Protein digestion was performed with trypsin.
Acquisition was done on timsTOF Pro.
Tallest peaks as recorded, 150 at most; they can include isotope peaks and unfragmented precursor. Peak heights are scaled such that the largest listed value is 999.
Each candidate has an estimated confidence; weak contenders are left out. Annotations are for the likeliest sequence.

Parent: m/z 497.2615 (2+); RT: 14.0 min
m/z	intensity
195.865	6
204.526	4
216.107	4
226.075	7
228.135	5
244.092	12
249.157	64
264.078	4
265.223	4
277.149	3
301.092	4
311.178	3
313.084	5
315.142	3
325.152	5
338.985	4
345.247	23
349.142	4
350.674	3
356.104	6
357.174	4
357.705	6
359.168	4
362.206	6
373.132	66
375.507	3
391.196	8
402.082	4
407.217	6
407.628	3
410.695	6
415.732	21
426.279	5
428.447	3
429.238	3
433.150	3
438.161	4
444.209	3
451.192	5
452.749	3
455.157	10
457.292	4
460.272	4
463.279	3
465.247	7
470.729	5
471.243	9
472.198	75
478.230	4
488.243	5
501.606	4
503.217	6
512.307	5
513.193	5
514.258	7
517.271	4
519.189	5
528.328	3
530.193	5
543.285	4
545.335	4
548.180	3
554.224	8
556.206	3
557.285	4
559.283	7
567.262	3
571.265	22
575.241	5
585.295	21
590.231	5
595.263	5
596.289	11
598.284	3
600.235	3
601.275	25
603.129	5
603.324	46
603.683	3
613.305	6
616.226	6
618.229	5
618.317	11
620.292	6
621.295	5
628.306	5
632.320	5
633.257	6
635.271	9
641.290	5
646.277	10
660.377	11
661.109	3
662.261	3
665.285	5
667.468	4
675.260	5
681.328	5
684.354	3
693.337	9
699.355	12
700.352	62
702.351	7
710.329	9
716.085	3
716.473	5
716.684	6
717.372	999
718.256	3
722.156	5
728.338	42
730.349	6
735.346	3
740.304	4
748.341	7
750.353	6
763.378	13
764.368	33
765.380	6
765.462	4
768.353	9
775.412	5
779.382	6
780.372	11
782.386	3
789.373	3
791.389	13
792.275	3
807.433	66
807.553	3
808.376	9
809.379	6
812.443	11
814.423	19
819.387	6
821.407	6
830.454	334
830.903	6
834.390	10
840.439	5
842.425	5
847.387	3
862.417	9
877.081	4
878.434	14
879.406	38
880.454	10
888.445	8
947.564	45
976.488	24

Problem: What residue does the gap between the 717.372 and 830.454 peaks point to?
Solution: The gap comes to 113.082. The residue that fits is leucine or isoleucine (L/I), residue mass 113.084.

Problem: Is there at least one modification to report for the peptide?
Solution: Negative.

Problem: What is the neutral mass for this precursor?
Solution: 992.508 Da, calculated as (m/z − 1.00728) × 2.

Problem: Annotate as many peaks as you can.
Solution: 244.092 NE internal, 249.157 a2+, 277.149 b2+, 345.247 y3+, 350.674 y6-NH3++, 357.174 INE internal, 373.132 NEE internal, 391.196 b3+, 407.217 y7-NH3++, 415.732 y7++, 472.198 NEEV internal, 603.324 y5+, 699.355 y6-H2O+, 700.352 y6-NH3+, 717.372 y6+, 748.341 b6+, 812.443 y7-H2O+, 830.454 y7+

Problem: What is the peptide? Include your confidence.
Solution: YINEEVVK
Conf.: 99%
Also possible: nothing close